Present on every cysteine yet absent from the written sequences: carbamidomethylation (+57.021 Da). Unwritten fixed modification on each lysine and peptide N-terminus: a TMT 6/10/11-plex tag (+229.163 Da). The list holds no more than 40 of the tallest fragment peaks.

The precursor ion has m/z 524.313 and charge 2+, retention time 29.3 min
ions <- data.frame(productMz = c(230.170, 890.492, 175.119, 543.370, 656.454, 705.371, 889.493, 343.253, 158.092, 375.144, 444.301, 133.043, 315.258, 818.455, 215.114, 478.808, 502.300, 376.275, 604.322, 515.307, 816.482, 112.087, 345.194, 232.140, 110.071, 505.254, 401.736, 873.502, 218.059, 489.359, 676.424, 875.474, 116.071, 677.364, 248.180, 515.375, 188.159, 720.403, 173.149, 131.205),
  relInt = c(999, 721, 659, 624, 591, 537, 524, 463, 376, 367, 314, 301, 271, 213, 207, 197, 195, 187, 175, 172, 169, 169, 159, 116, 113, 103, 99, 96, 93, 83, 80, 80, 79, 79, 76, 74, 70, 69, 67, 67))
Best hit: LTVICGR, probability 99%
Elemental formula: C42[13C]4H83N12[15N]O12S
Calculated monoisotopic mass: 1046.6109 Da
Share of listed intensity explained: 69%
Cleavages seen: 6 of 6
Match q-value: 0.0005
From protein: tRNA (guanine-N(1)-)-methyltransferase (trmD, A0ABX6NHV9)
Ions assigned: Imm-R-NH3 (112.09) | Imm-C(cam) (133.04) | y1-NH3 (158.09) | y1 (175.12) | y2-NH3 (215.11) | CG internal (218.06) | cleaved tag (230.17) | y2 (232.14) | a1 (315.26) | b1 (343.25) | y3-NH3 (375.14) | b2 (444.30) | y4 (505.25) | precursor-H2O++ (515.31) | a3 (515.38) | b3 (543.37) | y5 (604.32) | b4 (656.45) | y6 (705.37) | b5 (816.48) | b6 (873.50)

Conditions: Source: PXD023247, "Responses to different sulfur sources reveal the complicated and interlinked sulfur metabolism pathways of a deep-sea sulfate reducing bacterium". Origin (species): Oceanidesulfovibrio marinus. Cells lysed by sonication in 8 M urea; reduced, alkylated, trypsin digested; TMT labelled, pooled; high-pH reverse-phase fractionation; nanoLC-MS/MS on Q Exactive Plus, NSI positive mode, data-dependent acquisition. Recorded for this sample: run type: fraction series; strain: CS1; material: cells. Proteolysis: trypsin. Fragment spectra were generated by HCD and measured on Q Exactive Plus.